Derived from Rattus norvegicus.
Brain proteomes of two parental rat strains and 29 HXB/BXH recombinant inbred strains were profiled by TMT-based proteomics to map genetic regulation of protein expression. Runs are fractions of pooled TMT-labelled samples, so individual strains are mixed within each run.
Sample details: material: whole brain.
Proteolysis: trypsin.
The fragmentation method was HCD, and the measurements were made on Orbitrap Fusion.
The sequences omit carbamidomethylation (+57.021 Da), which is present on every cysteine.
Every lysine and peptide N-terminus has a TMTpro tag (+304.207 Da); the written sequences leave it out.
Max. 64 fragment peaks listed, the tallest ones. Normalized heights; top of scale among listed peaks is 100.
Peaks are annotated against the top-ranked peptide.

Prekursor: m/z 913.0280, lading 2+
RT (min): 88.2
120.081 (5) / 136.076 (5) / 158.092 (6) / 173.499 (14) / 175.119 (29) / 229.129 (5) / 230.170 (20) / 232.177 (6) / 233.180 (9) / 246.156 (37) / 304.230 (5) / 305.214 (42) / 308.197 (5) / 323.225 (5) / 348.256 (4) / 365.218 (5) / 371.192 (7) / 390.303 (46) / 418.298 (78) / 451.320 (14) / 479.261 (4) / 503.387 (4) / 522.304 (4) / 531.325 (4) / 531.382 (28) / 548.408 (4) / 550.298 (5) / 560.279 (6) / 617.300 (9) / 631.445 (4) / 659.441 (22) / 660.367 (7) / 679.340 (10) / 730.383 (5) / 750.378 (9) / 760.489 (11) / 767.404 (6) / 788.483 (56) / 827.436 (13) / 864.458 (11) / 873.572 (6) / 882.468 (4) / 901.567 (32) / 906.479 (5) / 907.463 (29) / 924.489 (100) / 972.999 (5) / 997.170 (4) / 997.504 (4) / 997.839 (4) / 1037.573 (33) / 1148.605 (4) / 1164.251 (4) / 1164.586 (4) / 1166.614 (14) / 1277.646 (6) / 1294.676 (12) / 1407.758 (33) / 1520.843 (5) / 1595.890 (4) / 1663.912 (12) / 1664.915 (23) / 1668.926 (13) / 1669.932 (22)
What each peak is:
ion	m/z
y1 +R	175.119
y2 +A	246.156
y6	560.279
y7 +G	617.300
y8 +L	730.383
y9 +P	827.436
y10 +P	924.489
y11 +L	1037.573
y12 +E	1166.614
y13 +Q	1294.676
y14 +L	1407.758
b1 +I	418.298
b2 +L	531.382
b3 +Q	659.441
b4 +E	788.483
b5 +L	901.567
y1-NH3	158.092
y2-NH3	229.129
y10-H2O	906.479
y10-NH3	907.463
y12-H2O	1148.605
y13-NH3	1277.646
a1	390.303
a2	503.387
a3	631.445
a4	760.489
a5	873.572
int(LPP)	308.197
int(PPLG)	365.218
int(LQE)	371.192
int(PPLGGG)	479.261
cleaved tag	305.214
Best candidate: ILQELPPLGGGAEAR
Assignment confidence: very high, 99%
Chemical formula: C75[13C]7H138N20[15N]2O24
Calculated mass: 1824.0430 Da
Precursor error: -0.8 ppm
Intensity explained: 73%
Bonds covered: 11 of 14
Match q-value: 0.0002
Neutral mass: 1824.041 Da